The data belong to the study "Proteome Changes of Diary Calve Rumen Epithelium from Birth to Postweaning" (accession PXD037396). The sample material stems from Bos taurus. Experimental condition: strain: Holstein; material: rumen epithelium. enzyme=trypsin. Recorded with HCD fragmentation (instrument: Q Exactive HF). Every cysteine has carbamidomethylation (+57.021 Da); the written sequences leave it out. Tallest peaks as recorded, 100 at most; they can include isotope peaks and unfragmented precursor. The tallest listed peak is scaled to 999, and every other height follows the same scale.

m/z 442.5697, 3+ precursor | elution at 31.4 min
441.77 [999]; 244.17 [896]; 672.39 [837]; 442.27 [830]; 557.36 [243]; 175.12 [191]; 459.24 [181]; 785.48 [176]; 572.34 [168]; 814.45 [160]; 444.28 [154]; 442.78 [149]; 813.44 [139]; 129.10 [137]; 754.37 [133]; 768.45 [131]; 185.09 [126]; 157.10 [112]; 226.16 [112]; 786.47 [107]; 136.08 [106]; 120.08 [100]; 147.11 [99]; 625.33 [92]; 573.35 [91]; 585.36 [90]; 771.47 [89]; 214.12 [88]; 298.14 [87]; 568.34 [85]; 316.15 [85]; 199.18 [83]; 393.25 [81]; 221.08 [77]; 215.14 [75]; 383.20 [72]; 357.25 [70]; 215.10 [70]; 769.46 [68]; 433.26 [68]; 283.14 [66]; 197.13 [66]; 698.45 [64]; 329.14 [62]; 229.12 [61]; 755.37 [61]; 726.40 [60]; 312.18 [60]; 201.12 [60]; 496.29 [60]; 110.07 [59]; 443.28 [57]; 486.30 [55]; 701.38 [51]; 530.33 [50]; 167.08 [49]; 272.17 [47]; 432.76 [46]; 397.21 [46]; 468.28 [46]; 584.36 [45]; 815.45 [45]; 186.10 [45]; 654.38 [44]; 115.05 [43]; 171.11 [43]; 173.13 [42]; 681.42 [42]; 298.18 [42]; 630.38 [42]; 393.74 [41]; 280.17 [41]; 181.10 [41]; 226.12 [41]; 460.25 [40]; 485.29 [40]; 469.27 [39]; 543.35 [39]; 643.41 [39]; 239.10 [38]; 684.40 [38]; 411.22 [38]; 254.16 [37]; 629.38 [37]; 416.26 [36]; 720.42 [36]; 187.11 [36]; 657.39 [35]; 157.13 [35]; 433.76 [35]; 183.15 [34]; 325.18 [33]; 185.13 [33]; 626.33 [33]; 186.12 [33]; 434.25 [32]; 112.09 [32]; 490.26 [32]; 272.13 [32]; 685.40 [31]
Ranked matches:
1) RPELEEIFHR 0.90
Mods: none; Calculated mass: 1324.6888 Da; Bond coverage: 8 of 9; Source protein: Phosphoinositide phospholipase C (PLCD3, A0AAA9SDK5); Organism: Bos taurus; Neutral mass: 1324.687 Da
Fragment ions: 110.07 H immonium | 112.09 R-NH3 immonium | 120.08 F immonium | 175.12 y_1 | 254.16 b_2 | 312.18 y_2 | 383.20 b_3 | 459.24 y_3 | 460.25 y_3 isotope | 496.29 b_4 | 572.34 y_4 | 573.35 y_4 isotope | 625.33 b_5 | 626.33 b_5 isotope | 701.38 y_5 | 754.37 b_6 | 755.37 b_6 isotope
Further peaks fit a co-eluting peptide: GGVDLSLPK, 2+, precursor 443.25. Ions: 115.05 b_2 | 147.11 y_1 | 214.12 b_3 | 244.17 y_2 | 329.14 b_4 | 357.25 y_3 | 444.28 y_4 | 557.36 y_5 | 672.39 y_6